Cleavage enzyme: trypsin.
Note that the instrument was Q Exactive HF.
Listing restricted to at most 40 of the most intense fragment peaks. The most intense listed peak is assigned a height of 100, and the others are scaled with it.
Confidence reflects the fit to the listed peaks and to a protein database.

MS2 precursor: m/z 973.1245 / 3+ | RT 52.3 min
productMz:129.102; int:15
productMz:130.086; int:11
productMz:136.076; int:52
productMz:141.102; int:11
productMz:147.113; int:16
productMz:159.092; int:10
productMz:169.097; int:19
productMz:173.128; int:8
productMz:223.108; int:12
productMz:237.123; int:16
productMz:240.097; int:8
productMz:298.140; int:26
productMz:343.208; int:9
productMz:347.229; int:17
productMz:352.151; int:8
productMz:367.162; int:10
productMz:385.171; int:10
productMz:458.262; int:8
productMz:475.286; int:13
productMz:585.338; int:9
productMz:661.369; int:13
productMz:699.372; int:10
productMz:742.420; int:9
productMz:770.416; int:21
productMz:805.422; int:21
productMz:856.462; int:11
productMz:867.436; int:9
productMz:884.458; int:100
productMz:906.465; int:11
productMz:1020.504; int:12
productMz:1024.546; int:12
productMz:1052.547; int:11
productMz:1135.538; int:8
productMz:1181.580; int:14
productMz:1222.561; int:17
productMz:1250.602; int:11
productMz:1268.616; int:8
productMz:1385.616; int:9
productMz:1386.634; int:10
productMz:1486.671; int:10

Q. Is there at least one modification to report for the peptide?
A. No modifications to list.

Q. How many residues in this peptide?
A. 26 residues.

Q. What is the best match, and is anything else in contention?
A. SVRIENANPAESYTYSDNTGSWQSIK
Match probability: 99%
Competing matches: none

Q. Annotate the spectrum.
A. 147.113 y1, 347.229 y3, 475.286 y4, 661.369 y5, 805.422 y7, 906.465 y8, 1020.504 y9, 1135.538 y10, 1222.561 y11, 1385.616 y12, 1486.671 y13, 343.208 b3, 585.338 b5, 699.372 b6, 770.416 b7, 884.458 b8, 1052.547 b10, 1181.580 b11, 1268.616 b12, 129.102 y1-H2O, 130.086 y1-NH3, 458.262 y4-NH3, 169.097 b2-H2O, 867.436 b8-NH3, 1250.602 b12-H2O, 742.420 a7, 856.462 a8, 1024.546 a10, 298.140 int(PAE), 352.151 int(SYT), 385.171 int(PAES), 136.076 imm(Y), 159.092 imm(W)

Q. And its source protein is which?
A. Crh-like protein (ALT_7684, A0AAN4PP40, Aspergillus lentulus), residues 239 to 264; the same sequence is also encoded elsewhere (other genes: 2).

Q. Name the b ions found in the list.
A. b3, b5, b6, b7, b8, b10, b11 and b12.

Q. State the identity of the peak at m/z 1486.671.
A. m/z 1486.671: y13, the last 13 residues (TYSDNTGSWQSIK), charge 1+.